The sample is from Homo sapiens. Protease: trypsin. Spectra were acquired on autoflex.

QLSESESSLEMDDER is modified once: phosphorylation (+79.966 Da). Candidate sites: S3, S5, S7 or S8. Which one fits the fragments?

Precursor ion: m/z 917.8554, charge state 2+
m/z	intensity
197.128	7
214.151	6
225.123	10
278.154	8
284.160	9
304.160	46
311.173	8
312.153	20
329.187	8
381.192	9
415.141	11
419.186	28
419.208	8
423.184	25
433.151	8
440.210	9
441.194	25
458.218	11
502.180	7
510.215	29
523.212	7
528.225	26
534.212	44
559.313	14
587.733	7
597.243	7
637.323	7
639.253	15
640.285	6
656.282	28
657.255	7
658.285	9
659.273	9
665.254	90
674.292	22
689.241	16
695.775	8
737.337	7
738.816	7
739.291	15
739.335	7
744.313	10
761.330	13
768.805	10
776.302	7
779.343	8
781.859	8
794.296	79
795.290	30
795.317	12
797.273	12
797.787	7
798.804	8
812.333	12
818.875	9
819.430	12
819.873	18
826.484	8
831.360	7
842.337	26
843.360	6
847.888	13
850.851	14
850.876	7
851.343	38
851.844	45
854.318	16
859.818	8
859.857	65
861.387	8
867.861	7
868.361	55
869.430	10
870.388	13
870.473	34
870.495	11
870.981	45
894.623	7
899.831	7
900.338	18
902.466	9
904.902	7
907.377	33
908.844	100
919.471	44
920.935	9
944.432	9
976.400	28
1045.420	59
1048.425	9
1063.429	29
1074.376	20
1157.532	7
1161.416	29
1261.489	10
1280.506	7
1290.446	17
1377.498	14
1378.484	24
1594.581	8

The site is S8, and the peptide is written QLSESESS(ph)LEMDDER. The fragment evidence, b7 at 761.330 and y8 at 1074.376, agrees with S8 but not with S7. It is S8, and not S5, that fits b6 at 674.292, y8 at 1074.376 and y9 at 1161.416. Fits S8, not S3: b6 at 674.292, y8 at 1074.376 and y9 at 1161.416.

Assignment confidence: near certain, 99%
Fragment matches: 908.844: precursor-H2O^2; 665.254: y5; 794.296: y6; 304.160: y2; 534.212: y4; 907.377: y7; 1063.429: y9-H3PO4; 1161.416: y9; 976.400: y8-H3PO4; 656.282: b6-H2O; 419.186: y3; 528.225: b5-NH3; 441.194: b4-NH3; 674.292: b6; 312.153: b3-NH3; 1074.376: y8; 1290.446: y10; 689.241: y11^2; 1377.498: y11; 761.330: b7; 797.273: y13^2; 458.218: b4; 225.123: b2-NH3; 744.313: b7-NH3; 440.210: b4-H2O; 329.187: b3; 433.151: int(SESE); 311.173: b3-H2O; 214.151: a2